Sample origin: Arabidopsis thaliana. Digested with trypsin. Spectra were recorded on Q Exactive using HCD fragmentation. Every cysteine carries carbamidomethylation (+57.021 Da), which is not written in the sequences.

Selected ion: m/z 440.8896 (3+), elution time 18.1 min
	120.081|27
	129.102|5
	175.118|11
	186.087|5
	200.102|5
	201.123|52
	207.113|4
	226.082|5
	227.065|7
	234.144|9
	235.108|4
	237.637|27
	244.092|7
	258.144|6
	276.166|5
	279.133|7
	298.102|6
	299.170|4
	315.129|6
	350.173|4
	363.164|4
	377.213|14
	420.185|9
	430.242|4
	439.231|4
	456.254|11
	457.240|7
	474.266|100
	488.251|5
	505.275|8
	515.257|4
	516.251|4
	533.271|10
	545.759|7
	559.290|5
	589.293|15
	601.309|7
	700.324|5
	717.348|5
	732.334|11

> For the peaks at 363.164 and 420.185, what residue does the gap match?
The gap amounts to 57.021; the matching residue is glycine (G) at residue mass 57.021.

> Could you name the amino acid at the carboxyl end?
R (arginine).

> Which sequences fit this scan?
1. FSQGLAQDPTTR | 99%

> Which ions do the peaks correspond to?
120.081 [imm F], 175.118 [y1], 186.087 [internal QG], 200.102 [internal AQ], 207.113 [a2], 235.108 [b2], 237.637 [y4 2+], 244.092 [internal QD], 276.166 [y2], 299.170 [internal QGL], 315.129 [internal AQD], 350.173 [y6-H2O 2+], 363.164 [b3], 377.213 [y3], 420.185 [b4], 456.254 [y4-H2O], 457.240 [y4-NH3], 474.266 [y4], 505.275 [a5], 515.257 [b5-H2O], 533.271 [b5], 589.293 [y5], 700.324 [y6-NH3], 717.348 [y6]

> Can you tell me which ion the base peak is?
The peak at m/z 474.266 is the ion y4, which here means the last 4 residues (PTTR), charge 1+.

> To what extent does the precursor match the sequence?
Error in ppm: 0.0 (calculated m/z 440.8896).